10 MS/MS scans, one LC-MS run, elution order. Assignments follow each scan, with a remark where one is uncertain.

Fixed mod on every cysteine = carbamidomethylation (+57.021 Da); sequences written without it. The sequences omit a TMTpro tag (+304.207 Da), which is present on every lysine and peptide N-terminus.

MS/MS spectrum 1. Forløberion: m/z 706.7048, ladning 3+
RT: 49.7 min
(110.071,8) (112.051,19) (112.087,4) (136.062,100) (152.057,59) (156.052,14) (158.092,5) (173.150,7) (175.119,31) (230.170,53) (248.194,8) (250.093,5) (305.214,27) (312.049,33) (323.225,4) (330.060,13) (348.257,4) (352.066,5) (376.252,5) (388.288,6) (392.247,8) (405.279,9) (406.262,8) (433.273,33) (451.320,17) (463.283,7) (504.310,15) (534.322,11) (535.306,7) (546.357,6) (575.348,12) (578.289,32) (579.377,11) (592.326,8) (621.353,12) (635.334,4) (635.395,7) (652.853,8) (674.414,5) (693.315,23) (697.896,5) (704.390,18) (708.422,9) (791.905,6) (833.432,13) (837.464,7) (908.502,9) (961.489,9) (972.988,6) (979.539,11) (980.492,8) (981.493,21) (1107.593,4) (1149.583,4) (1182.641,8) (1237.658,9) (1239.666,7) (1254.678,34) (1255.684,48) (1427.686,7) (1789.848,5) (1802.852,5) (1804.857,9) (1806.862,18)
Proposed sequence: TEGPSKTDDSTSGAR via the M+1 peak
Reliability: probable
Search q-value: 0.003
Fragment ions:
- y(1), 175.12
- y(6), 578.29
- y(7), 693.32
- y(13)++, 791.91
- b(1), 406.26
- b(2), 535.31
- b(3), 592.33
- y(1)-NH3, 158.09
- b(8)-NH3++, 704.39
- imm R-NH3, 112.09
- whole tag, 305.21

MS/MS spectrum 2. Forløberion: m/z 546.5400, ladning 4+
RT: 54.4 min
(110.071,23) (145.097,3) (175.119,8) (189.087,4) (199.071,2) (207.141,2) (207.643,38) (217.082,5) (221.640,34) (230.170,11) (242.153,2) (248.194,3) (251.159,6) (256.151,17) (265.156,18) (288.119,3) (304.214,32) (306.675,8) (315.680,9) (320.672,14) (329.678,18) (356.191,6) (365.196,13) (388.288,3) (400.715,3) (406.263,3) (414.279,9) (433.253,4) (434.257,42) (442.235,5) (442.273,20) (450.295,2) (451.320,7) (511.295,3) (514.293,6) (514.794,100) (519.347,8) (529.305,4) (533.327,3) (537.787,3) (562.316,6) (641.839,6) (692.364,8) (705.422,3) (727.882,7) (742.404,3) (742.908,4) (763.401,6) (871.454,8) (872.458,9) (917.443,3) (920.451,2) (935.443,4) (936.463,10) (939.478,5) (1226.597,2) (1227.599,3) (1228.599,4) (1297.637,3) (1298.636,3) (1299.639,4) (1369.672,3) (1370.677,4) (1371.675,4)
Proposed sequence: HSEAATAQREEW(diox)K
Reliability: favoured
Fragment ions:
- y(1), 451.32
- y(7)++, 641.84
- y(8)++, 692.36
- y(9)++, 727.88
- y(10)++, 763.40
- b(1), 442.27
- b(1)++, 221.64
- b(2), 529.31
- b(2)++, 265.16
- b(3)++, 329.68
- b(4)++, 365.20
- b(5)++, 400.72
- b(2)-H2O, 511.30
- b(2)-H2O++, 256.15
- b(3)-H2O++, 320.67
- b(4)-H2O++, 356.19
- b(6)-H2O++, 442.24
- a(1), 414.28
- int. SEA, 288.12
- imm H, 110.07

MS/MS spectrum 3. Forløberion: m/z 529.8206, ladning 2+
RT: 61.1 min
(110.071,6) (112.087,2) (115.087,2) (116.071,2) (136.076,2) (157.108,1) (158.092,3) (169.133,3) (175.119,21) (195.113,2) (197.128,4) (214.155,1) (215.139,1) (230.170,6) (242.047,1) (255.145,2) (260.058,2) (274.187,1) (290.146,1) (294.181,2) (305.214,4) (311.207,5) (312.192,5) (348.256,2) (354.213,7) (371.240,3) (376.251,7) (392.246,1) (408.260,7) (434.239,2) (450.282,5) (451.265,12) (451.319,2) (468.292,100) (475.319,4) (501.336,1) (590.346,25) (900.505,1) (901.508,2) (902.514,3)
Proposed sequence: AVDPPVR via the M+1 peak
Reliability: secure
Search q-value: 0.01
Fragment ions:
- y(1), 175.12
- y(2), 274.19
- y(3), 371.24
- y(4), 468.29
- b(1), 376.25
- b(2), 475.32
- b(3), 590.35
- y(1)-H2O, 157.11
- y(1)-NH3, 158.09
- y(3)-NH3, 354.21
- y(4)-H2O, 450.28
- y(4)-NH3, 451.27
- a(1), 348.26
- int. PV-CO, 169.13
- int. PP, 195.11
- int. PV, 197.13
- int. PPV, 294.18
- imm R-NH3, 112.09
- whole tag, 305.21

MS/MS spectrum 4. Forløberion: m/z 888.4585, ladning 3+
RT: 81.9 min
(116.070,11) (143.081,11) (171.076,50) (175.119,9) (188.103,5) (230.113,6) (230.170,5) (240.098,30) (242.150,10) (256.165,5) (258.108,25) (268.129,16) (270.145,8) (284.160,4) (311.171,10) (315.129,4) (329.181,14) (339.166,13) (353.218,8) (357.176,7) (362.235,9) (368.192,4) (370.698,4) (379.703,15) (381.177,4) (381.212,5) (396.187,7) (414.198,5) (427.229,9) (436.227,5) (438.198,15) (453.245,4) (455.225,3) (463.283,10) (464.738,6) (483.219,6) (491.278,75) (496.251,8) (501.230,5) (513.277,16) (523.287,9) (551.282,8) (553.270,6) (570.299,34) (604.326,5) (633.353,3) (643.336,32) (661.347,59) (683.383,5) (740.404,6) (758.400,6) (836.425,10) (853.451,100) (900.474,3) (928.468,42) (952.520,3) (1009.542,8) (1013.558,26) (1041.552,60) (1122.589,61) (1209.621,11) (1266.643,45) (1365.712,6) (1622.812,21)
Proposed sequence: GEP(ox)GPP(ox)GLP(ox)GSVGSP(ox)GVP(ox)GIGPP(ox)GAR
Reliability: favoured
Fragment ions:
- y(1), 175.12
- y(5), 513.28
- y(6), 570.30
- y(7), 683.38
- y(8), 740.40
- y(9), 853.45
- y(9)++, 427.23
- y(10), 952.52
- y(11), 1009.54
- y(12), 1122.59
- y(13), 1209.62
- y(14), 1266.64
- y(15), 1365.71
- y(18), 1622.81
- b(1), 362.24
- b(2), 491.28
- b(3), 604.33
- b(4), 661.35
- b(5), 758.40
- b(7), 928.47
- b(8), 1041.55
- y(5)-NH3, 496.25
- y(6)-NH3, 553.27
- y(9)-NH3, 836.43
- b(4)-H2O, 643.34
- a(2), 463.28
- a(4), 633.35
- a(7), 900.47
- a(8), 1013.56
- int. P(ox)G-CO, 143.08
- int. P(ox)G, 171.08
- int. P(ox)GS-H2O, 240.10
- int. P(ox)GS, 258.11
- int. P(ox)GP, 268.13
- int. P(ox)GV, 270.15
- int. P(ox)GL, 284.16
- int. GSP(ox)G, 315.13
- int. PP(ox)GA, 339.17
- int. P(ox)GSV, 357.18
- int. P(ox)GPP(ox), 381.18
- int. PP(ox)GL, 381.21
- int. P(ox)GSVG, 414.20
- int. P(ox)GPP(ox)G, 438.20
- int. P(ox)GSVGS, 501.23
- int. P(ox)GPP(ox)GL, 551.28

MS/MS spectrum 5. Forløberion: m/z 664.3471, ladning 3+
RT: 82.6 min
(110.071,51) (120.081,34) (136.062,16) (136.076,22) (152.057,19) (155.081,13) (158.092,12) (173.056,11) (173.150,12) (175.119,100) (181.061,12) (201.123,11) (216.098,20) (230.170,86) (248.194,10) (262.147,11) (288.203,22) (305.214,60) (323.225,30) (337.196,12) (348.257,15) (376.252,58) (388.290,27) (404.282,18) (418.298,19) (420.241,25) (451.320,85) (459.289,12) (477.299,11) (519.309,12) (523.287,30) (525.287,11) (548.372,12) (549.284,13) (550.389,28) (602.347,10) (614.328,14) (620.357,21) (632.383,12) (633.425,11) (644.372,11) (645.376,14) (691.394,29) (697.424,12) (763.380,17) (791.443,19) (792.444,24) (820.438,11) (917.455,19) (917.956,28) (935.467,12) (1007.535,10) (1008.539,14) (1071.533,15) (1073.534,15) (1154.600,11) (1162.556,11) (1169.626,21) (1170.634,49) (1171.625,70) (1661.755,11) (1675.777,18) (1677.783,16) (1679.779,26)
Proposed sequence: DEVDSLMCEKR via the M+1 peak
Reliability: uncertain
Fragment ions:
- y(1), 175.12
- y(7)++, 614.33
- b(1), 420.24
- b(2), 549.28
- b(4), 763.38
- y(1)-NH3, 158.09
- a(3), 620.36
- whole tag, 305.21

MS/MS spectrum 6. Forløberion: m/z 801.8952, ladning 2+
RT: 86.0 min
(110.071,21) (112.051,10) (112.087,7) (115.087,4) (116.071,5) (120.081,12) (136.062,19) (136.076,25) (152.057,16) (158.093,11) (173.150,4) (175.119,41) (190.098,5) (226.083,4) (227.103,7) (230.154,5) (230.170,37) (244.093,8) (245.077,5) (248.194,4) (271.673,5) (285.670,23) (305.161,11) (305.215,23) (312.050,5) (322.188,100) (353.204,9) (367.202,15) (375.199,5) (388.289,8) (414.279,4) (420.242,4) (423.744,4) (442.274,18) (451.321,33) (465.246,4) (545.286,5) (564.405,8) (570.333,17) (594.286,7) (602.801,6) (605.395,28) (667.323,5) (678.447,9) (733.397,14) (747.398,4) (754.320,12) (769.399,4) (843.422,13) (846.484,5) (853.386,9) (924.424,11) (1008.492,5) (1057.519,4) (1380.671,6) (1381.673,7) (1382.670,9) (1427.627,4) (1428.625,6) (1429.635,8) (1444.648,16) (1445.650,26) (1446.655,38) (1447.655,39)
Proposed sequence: CECVALQDFR via the M+1 peak
Reliability: secure
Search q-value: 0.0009
Fragment ions:
- y(1), 175.12
- y(2), 322.19
- y(6)++, 375.20
- y(8), 1008.49
- b(1), 465.25
- b(2), 594.29
- b(3), 754.32
- b(4), 853.39
- b(5), 924.42
- y(1)-NH3, 158.09
- y(2)-NH3, 305.16
- imm R-NH3, 112.09
- imm F, 120.08
- whole tag, 305.22

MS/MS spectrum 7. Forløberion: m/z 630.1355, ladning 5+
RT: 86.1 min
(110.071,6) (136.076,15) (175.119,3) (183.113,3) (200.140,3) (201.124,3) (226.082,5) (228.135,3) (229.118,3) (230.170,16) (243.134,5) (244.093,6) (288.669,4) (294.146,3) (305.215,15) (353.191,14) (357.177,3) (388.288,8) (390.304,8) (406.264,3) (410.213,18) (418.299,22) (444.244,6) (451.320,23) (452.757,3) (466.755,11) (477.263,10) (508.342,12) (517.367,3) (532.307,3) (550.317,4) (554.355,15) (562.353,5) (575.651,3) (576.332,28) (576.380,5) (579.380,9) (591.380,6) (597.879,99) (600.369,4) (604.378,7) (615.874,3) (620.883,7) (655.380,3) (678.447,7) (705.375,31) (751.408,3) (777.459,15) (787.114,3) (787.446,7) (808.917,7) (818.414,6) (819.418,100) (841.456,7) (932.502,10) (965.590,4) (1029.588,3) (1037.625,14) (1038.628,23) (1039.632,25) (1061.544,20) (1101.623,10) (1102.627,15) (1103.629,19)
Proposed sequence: TGSTSSKEDDYESDAATIVQK via the M+2 peak
Reliability: probable
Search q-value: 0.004
Fragment ions:
- y(1), 451.32
- y(2), 579.38
- y(3), 678.45
- b(1), 406.26
- b(3), 550.32
- b(9)++, 751.41
- b(10)++, 808.92
- y(2)-NH3, 562.35
- b(3)-H2O, 532.31
- imm Y, 136.08
- whole tag, 305.22

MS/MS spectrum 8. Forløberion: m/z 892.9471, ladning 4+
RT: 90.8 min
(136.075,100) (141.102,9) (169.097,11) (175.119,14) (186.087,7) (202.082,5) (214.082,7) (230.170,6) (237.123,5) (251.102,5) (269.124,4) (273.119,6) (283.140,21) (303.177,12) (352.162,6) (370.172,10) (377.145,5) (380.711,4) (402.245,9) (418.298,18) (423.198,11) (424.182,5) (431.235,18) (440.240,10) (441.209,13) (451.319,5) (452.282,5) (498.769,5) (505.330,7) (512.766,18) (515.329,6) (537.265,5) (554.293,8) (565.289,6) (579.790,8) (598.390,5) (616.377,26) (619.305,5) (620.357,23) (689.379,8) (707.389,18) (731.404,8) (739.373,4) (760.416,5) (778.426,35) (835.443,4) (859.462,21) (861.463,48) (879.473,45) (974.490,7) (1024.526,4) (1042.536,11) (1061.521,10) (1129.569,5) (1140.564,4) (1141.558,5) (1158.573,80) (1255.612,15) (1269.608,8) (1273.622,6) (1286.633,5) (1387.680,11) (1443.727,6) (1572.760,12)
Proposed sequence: ISN(deam)SATYSGSVAPANSALGQTQPSDQDTLVQR
Reliability: secure
Precursor error: -0.6 ppm
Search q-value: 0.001
Fragment ions:
- y(1), 175.12
- y(2), 303.18
- y(3), 402.25
- y(4), 515.33
- y(5), 616.38
- y(6), 731.40
- y(7), 859.46
- y(8), 974.49
- y(9), 1061.52
- y(10), 1158.57
- y(10)++, 579.79
- y(11), 1286.63
- y(12), 1387.68
- y(14), 1572.76
- b(1), 418.30
- b(2), 505.33
- b(3), 620.36
- b(4), 707.39
- b(5), 778.43
- b(6), 879.47
- b(7), 1042.54
- b(8), 1129.57
- b(10), 1273.62
- b(12), 1443.73
- y(10)-H2O, 1140.56
- y(11)-NH3, 1269.61
- b(4)-H2O, 689.38
- b(5)-H2O, 760.42
- b(6)-H2O, 861.46
- b(7)-H2O, 1024.53
- b(10)-H2O, 1255.61
- int. AP-CO, 141.10
- int. AP, 169.10
- int. AN, 186.09
- int. NS, 202.08
- int. YS, 251.10
- int. ANS, 273.12
- int. PAN, 283.14
- int. PANS, 370.17
- int. PANSA, 441.21
- int. PANSAL, 554.29
- imm Y, 136.08
- y(10)-H2O iso1, 1141.56

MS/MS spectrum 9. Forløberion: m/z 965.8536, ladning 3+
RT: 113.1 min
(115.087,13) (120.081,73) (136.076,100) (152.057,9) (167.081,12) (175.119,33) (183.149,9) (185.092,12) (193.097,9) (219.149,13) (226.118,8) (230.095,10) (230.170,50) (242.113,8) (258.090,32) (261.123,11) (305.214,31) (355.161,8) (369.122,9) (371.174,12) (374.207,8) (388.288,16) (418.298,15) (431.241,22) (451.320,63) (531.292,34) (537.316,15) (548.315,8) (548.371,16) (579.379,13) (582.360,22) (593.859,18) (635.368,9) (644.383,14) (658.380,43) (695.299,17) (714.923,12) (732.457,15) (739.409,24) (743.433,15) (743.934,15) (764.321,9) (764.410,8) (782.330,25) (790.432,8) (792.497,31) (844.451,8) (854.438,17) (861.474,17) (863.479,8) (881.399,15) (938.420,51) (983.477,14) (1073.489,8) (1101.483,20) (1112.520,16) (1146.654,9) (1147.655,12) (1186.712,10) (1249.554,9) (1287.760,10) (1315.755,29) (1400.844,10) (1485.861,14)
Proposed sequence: LGRDDVLLELGPSIEEDCQK via the M+1 peak
Reliability: secure
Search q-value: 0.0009
Fragment ions:
- y(1), 451.32
- y(2), 579.38
- y(3), 739.41
- y(4), 854.44
- y(5), 983.48
- y(6), 1112.52
- b(1), 418.30
- b(5), 861.47
- b(5)++, 431.24
- b(7)++, 537.32
- b(8), 1186.71
- b(8)++, 593.86
- b(9), 1315.76
- b(9)++, 658.38
- b(10)++, 714.92
- b(11), 1485.86
- b(11)++, 743.43
- b(5)-NH3, 844.45
- a(9), 1287.76
- int. GPS, 242.11
- whole tag, 305.21
- b(11)++ iso1, 743.93

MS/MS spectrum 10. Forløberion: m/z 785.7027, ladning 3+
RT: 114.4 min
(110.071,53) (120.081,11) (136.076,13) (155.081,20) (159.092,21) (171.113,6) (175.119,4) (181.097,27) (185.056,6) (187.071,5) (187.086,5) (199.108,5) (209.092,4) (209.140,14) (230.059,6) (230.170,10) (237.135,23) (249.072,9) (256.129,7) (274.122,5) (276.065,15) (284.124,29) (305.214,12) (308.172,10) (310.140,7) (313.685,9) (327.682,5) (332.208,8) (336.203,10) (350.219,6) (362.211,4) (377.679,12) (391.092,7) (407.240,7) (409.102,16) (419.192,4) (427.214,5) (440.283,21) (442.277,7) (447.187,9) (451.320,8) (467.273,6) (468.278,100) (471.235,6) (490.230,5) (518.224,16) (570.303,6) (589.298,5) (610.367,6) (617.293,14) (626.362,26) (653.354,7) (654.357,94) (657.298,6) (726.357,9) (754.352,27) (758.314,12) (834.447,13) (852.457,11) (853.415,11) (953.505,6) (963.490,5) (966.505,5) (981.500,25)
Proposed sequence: YWPTEPGEYAVHVICDD
Reliability: probable
Precursor error: +0.5 ppm
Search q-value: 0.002
Fragment ions:
- y(2), 249.07
- y(3), 409.10
- y(6), 758.31
- b(1), 468.28
- b(2), 654.36
- b(4), 852.46
- b(5), 981.50
- y(3)-H2O, 391.09
- b(4)-H2O, 834.45
- b(5)-H2O, 963.49
- a(1), 440.28
- a(2), 626.36
- a(5), 953.51
- int. PG, 155.08
- int. AV, 171.11
- int. PT-H2O, 181.10
- int. GE, 187.07
- int. PT, 199.11
- int. VH-CO, 209.14
- int. VH, 237.14
- int. IC, 274.12
- int. CD, 276.07
- int. EPG, 284.12
- int. AVH, 308.17
- int. VHV, 336.20
- int. HVI, 350.22
- int. AVHV, 407.24
- int. PGEY, 447.19
- int. YAVH, 471.24
- int. PGEYA, 518.22
- int. PGEYAV, 617.29
- imm H, 110.07
- imm Y, 136.08
- imm W, 159.09
- whole tag, 305.21

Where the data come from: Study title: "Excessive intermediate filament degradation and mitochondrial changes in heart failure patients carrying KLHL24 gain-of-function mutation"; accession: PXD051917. The material is from Homo sapiens. Peptides were produced with trypsin as the protease. Instrument: Orbitrap Exploris 480; fragmentation: HCD.